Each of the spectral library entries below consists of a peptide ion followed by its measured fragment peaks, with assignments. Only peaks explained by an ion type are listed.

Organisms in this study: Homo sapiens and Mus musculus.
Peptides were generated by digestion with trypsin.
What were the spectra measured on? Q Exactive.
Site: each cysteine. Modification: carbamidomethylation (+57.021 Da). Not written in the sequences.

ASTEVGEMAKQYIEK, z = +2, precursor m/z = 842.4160
129.102 647 y1-H2O
130.086 173 y1-NH3
136.075 230 Imm-Y
147.113 367 y1
159.076 156 b2
213.087 188 int. TE-H2O
231.096 143 int. TE
242.113 353 b3-H2O
258.145 267 y2-H2O
276.155 314 y2
330.165 133 int. TEV
371.156 384 b4-H2O
389.166 451 b4
389.237 212 y3
488.233 146 b5
552.300 137 y4
570.287 120 y9²⁺
598.804 174 y10²⁺
648.334 323 y11²⁺
680.362 164 y5
763.382 206 y13²⁺
808.455 129 y6
879.493 336 y7
1010.534 275 y8
1132.530 247 b11
1196.593 999 y10
1295.653 477 y11
Probability: 99%

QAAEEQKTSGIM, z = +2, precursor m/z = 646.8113
101.071 230 a1
102.055 167 Imm-E
104.053 240 Imm-M
150.058 999 y1
172.107 566 a2
182.092 305 b2-H2O
183.076 157 b2-NH3
200.103 444 b2
201.087 315 int. AE
240.133 123 int. SGI-H2O
253.129 108 b3-H2O
254.112 222 b3-NH3
257.159 82 int. QK
258.108 85 int. EQ
258.145 118 int. SGI
259.092 101 int. EE
263.142 242 y2
271.140 252 b3
330.129 103 int. AEE
359.192 89 int. TSGI
374.202 96 int. KTSG
382.171 114 b4-H2O
383.157 130 b4-NH3
511.215 149 b5-H2O
512.199 74 b5-NH3
529.225 89 b5
563.284 79 b11-H2O²⁺
636.339 237 y6
637.802 751 precursor-H2O²⁺
639.274 198 b6-H2O
747.374 82 y7-NH3
764.395 164 y7
767.366 104 b7-H2O
893.443 175 y8
1013.456 231 b10-NH3
1022.480 120 y9
1030.471 102 b10
1093.527 230 y10
Probability: 99%

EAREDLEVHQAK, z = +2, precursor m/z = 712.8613
110.071 809 Imm-H
129.102 387 y1-H2O
218.148 138 y2
266.125 170 int. HQ
328.197 316 y3-H2O
329.180 336 y3-NH3
346.208 277 y3
483.268 248 y4
526.254 141 y9-NH3²⁺
540.258 617 b9²⁺
601.255 315 b5
604.287 999 b10²⁺
639.806 636 b11²⁺
703.850 327 precursor-H2O²⁺
704.349 523 precursor-NH3²⁺
843.384 442 b7
942.452 761 b8
1051.493 165 y9-NH3
1079.501 588 b9
Probability: 99%